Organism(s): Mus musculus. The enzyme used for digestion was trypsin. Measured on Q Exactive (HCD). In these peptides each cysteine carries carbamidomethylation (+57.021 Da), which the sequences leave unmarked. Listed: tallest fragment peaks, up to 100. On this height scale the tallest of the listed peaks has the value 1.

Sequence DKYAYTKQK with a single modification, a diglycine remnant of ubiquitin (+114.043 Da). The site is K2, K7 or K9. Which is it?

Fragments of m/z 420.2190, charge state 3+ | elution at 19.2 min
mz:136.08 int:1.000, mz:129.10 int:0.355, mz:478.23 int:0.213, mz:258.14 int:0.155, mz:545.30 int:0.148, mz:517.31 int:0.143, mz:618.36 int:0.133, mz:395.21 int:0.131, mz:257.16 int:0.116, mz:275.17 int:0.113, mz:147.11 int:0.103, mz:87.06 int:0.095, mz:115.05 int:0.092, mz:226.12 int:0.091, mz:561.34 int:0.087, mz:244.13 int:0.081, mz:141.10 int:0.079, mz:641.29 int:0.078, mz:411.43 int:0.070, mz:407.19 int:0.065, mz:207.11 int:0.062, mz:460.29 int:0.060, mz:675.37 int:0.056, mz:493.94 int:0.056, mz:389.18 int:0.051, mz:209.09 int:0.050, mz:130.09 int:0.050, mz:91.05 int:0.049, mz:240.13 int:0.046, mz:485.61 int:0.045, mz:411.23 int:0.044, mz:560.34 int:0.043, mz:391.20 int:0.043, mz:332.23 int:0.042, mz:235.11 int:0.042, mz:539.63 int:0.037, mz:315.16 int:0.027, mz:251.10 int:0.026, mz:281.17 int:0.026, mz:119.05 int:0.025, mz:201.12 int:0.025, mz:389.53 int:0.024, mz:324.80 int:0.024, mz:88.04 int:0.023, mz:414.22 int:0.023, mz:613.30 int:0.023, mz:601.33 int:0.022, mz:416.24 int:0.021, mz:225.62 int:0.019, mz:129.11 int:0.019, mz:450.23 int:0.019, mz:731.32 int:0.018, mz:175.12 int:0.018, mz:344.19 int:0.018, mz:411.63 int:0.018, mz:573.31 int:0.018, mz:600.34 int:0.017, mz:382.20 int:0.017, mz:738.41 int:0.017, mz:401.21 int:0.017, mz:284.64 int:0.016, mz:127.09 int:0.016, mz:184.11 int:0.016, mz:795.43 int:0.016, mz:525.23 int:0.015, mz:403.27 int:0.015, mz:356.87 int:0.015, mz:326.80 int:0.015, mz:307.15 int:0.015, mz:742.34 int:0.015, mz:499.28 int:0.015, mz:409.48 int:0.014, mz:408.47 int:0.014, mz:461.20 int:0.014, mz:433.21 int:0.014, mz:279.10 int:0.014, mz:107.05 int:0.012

The peptide is DKYAYTK[+114.0429]QK; the site is K7. Supporting ion data: y1 at 147.11 and y2 at 275.17. Fit: K7, not K9. b4 at 478.23, y3 at 517.31 and y4 at 618.36 can be matched with the modification on K7, but not with it on K2.

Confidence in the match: very high, 99%
Annotation: 88.04 = a1 | 129.10 = y1-H2O | 130.09 = y1-NH3 | 136.08 = imm(Y) | 147.11 = y1 | 207.11 = internal YA-CO | 226.12 = b2-H2O | 235.11 = internal YA | 244.13 = b2 | 257.16 = y2-H2O | 258.14 = y2-NH3 | 275.17 = y2 | 344.19 = internal TK[+114.0429] | 382.20 = y5-H2O++ | 389.18 = b3-H2O | 407.19 = b3 | 414.22 = p-H2O+++ | 450.23 = a4 | 461.20 = b4-NH3 | 478.23 = b4 | 517.31 = y3 | 600.34 = y4-H2O | 601.33 = y4-NH3 | 613.30 = a5 | 618.36 = y4 | 641.29 = b5 | 742.34 = b6